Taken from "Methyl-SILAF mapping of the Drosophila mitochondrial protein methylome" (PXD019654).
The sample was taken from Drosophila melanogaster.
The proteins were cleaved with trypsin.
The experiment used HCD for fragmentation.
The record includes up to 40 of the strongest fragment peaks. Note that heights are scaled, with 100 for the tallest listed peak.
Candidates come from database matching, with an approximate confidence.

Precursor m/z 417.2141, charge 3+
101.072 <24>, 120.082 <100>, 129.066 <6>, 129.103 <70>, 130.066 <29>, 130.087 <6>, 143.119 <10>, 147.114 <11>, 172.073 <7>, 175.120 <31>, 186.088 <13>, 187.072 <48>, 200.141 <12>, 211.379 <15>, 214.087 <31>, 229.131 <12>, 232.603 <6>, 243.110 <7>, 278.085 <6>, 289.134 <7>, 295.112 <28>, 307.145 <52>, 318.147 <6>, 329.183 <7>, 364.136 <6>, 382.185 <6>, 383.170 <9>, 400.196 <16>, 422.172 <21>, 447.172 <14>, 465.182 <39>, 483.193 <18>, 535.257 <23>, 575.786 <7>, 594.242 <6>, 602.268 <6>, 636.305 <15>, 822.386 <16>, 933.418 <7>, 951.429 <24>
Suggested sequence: VAKEWTLDC[Carbamidomethyl]K (0.99)
PTMs: carbamidomethylation on C9 | Mass error: +2.6 ppm | Intensity explained: 35% | Bonds covered: 8 of 9 | Taxon: Drosophila melanogaster | Neutral mass: 1248.620 Da | Order not fixed by the main ion series: A2-K3
Annotation:
147.114	y1
307.145	y2
422.172	y3
535.257	y4
636.305	y5
822.386	y6
951.429	y7
575.786	y9²⁺
129.103	y1-H2O
130.087	y1-NH3
289.134	y2-H2O
933.418	y7-H2O
143.119	a2
329.183	internal-AKE